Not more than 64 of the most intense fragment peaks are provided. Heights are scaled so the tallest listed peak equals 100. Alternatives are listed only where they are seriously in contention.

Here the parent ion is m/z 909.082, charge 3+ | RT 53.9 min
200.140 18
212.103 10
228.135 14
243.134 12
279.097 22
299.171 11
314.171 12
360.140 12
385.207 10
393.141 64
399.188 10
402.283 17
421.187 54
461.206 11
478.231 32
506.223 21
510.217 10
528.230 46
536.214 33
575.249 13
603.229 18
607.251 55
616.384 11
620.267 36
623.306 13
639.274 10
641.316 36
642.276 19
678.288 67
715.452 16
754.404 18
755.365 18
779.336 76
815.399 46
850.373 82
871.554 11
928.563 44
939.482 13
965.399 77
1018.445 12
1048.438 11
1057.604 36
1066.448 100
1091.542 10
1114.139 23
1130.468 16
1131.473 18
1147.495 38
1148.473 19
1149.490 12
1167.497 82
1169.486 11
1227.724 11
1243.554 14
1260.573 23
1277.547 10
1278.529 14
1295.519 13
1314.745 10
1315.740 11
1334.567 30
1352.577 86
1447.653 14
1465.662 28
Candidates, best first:
1. YDNINPATEEILGQTTDATAADMDR (99%)
Formula: C112H177N31O46S
Share of listed intensity explained: 75%
Protein match: Aldehyde dehydrogenase (FRAAL0315, Q0RTV7)
Species: Frankia alni
Precursor neutral mass: 2724.224 Da
Order not shown by the fragments: Y1-D2, P6-E9, G13-Q14, M23-R25
Fragment matches:
y3 421.19
y4 536.21
y5 607.25
y6 678.29
y7 779.34
y8 850.37
y9 965.40
y10 1066.45
y11 1167.50
y13 1352.58
y14 1465.66
b2 279.10
b3 393.14
b4 506.22
b5 620.27
b9 1018.45
b10 1147.50
b11 1260.57
y10-H2O 1048.44
y11-H2O 1149.49
y11-H2O++ 575.25
y12-H2O 1277.55
y12-NH3 1278.53
y12-H2O++ 639.27
y13-H2O 1334.57
y14-H2O 1447.65
b10-NH3 1130.47
b11-NH3 1243.55
a4 478.23
internal-NI-CO 200.14
internal-NP 212.10
internal-NI 228.14
internal-EI 243.13
internal-LGQ 299.17
internal-TEE 360.14
internal-PATE 399.19
internal-PATEE 528.23
internal-PATEEI 641.32
b10-NH3 13C 1131.47
Looks chimeric with: LALEAPIKQIAFNSGLEGGVVVDKVR [z=3] - y3 402.28, y9 928.56, y10 1057.60, y13 1314.75

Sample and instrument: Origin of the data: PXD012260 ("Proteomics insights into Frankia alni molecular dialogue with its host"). The biological material was derived from Frankia alni ACN14a. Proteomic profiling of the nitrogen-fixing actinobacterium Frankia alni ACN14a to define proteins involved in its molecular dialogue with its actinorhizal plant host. Conditions of this sample: strain: ACN14a. Cleaved with trypsin. Instrument for these spectra: Q Exactive.